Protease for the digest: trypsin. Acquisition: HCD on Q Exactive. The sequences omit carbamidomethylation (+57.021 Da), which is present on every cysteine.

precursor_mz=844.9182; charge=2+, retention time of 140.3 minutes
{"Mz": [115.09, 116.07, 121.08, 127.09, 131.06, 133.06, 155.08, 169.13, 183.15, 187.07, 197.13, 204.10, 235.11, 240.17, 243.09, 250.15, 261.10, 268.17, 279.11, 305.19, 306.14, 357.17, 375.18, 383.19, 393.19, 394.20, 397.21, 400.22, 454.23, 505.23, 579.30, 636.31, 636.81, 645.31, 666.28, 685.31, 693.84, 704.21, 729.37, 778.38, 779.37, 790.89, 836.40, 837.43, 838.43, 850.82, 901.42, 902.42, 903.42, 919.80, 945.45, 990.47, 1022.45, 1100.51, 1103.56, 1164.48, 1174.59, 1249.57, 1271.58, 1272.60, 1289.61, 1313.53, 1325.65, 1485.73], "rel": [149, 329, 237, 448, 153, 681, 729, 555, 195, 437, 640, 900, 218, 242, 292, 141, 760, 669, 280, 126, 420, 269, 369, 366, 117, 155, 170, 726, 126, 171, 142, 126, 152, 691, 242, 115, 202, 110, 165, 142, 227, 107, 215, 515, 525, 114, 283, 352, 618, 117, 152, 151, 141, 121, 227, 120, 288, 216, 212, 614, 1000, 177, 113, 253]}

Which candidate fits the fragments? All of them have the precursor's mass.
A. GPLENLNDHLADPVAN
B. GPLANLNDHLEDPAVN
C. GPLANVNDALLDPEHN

Choice A (GPLENLNDHLADPVAN). How many b and y ions does each candidate match? 13 for A, 9 for B and 3 for C.

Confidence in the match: confident
Fragment assignments: 127.09 = a2, 133.06 = y1, 155.08 = b2, 169.13 = int(PV-28), 187.07 = y2-17, 197.13 = int(PV), 204.10 = y2, 240.17 = a3, 250.15 = b3-18, 268.17 = b3, 383.19 = y4-17, 397.21 = b4, 400.22 = y4, 454.23 = int(PLEN), 645.31 = b12^2+, 685.31 = b13-17^2+, 693.84 = b13^2+, 836.40 = prec-17^2+, 990.47 = b9, 1103.56 = b10, 1174.59 = b11, 1289.61 = b12, 1485.73 = b14